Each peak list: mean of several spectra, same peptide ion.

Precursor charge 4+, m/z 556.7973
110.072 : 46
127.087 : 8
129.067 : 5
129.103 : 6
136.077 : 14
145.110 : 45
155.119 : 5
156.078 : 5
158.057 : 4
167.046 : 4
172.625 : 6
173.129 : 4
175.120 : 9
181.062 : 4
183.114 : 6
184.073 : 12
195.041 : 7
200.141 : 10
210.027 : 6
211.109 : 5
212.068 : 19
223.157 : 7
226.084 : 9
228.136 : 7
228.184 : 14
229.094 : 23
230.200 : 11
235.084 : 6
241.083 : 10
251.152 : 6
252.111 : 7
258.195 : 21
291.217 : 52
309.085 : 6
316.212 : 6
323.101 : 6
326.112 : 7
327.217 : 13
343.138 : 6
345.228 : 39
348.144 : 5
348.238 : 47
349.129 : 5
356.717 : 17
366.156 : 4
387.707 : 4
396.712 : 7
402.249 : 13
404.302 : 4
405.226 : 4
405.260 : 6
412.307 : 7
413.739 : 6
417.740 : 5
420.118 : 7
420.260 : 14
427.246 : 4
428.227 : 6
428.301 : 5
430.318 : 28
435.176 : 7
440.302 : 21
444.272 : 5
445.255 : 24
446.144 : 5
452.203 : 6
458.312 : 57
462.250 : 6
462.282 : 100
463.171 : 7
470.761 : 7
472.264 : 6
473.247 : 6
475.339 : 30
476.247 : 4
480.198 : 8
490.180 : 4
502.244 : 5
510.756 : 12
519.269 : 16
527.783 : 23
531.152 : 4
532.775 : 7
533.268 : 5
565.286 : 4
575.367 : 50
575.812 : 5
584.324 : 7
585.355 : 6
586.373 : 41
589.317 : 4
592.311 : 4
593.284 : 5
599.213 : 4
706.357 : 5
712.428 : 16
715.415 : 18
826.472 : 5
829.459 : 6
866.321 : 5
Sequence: [iTRAQ4plex]-LSLQENNNINNNHINGK[iTRAQ4plex] [99%]
Monoisotopic mass: 2223.1600 Da | Order taken from the database: none
Peak identities:
imm H: 110.07
cleaved tag: 145.11
int. NI-CO: 200.14
int. HI-CO: 223.16
int. NI: 228.14
int. NN: 229.09
a1: 230.20
int. HI: 251.15
int. NH: 252.11
b1: 258.20
y1: 291.22
b2-H2O: 327.22
int. NNN: 343.14
b2: 345.23
y2: 348.24
y5^2+: 356.72
int. NNH: 366.16
y6-NH3^2+: 405.23
y6^2+: 413.74
a3: 430.32
b3-H2O: 440.30
y3-H2O: 444.27
y3-NH3: 445.26
b3: 458.31
y7-NH3^2+: 462.25
y3: 462.28
y7^2+: 470.76
int. NNNH: 480.20
y8-NH3^2+: 519.27
y8^2+: 527.78
y4: 575.37
y9-NH3^2+: 575.81
y9^2+: 584.32
b4: 586.37
y5: 712.43
b5: 715.42
y6: 826.47
b6: 829.46

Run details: Sampled organism(s): Plasmodium falciparum. The experiment used HCD for fragmentation.